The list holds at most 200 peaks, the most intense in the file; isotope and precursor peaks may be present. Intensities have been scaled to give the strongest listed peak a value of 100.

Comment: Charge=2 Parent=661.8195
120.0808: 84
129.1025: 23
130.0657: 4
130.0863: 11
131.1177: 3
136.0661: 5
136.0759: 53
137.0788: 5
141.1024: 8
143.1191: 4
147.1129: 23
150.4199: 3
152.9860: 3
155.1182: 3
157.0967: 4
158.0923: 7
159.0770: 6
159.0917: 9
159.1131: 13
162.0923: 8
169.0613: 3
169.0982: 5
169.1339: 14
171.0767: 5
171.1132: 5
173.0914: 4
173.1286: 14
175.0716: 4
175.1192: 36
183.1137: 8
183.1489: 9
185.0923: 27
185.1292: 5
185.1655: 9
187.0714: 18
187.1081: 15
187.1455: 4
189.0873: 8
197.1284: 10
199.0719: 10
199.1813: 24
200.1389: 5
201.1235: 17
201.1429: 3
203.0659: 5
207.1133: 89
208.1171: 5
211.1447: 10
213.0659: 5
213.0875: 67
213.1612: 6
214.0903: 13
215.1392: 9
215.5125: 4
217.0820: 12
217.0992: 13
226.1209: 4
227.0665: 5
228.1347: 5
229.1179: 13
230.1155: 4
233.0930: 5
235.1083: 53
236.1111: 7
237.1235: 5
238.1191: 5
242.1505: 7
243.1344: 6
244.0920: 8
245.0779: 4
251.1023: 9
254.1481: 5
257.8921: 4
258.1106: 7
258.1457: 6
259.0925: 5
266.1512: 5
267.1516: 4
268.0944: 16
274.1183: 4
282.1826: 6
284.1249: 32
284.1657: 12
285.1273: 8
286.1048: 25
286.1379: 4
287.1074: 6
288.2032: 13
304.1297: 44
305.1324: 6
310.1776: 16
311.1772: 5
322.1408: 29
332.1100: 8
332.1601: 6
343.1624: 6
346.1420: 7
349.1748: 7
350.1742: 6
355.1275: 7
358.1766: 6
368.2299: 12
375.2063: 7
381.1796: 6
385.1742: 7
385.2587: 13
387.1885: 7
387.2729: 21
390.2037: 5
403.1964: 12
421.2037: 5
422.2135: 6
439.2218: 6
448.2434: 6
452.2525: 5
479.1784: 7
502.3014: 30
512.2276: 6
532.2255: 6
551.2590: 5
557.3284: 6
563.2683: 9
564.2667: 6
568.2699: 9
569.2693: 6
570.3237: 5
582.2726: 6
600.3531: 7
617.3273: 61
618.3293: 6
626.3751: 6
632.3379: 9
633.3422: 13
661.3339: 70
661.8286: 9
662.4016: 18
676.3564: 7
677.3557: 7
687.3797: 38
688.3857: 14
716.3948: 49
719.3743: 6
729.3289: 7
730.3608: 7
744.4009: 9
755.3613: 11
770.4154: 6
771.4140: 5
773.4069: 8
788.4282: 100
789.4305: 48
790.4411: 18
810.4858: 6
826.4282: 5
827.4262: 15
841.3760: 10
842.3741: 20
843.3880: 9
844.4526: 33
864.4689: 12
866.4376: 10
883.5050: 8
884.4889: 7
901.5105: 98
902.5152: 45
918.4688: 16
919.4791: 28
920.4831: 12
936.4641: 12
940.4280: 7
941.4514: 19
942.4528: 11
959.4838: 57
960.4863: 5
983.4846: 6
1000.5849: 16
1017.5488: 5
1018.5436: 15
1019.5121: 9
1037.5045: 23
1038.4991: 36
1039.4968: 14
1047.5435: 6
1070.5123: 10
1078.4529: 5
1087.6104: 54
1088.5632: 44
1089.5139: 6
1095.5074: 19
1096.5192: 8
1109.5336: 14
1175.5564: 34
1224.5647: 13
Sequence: FSEDQVDDVLR
Estimated probability: 0.99
Modified residues: none | Theoretical neutral mass: 1321.6150 Da | Error: +7.1 ppm | Bonds covered: 10 of 10 | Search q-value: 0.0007 | Precursor neutral mass: 1321.624 Da | Residues whose order the peaks leave open: none
Annotation:
mz,ion
120.0808,immonium F
158.0923,y1-NH3
175.1192,y1
207.1133,a2
208.1171,a2 M+1
217.0992,b2-H2O
235.1083,b2
236.1111,b2 M+1
288.2032,y2
332.1100,internal SED
343.1624,internal DQV
346.1420,b3-H2O
387.2729,y3
479.1784,b4
502.3014,y4
617.3273,y5
618.3293,y5 M+1
716.3948,y6
827.4262,y7-NH3
844.4526,y7
959.4838,y8
960.4863,y8 M+1
1070.5123,y9-H2O
1175.5564,y10

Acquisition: Enzyme: trypsin. MS instrument: Orbitrap Fusion Lumos.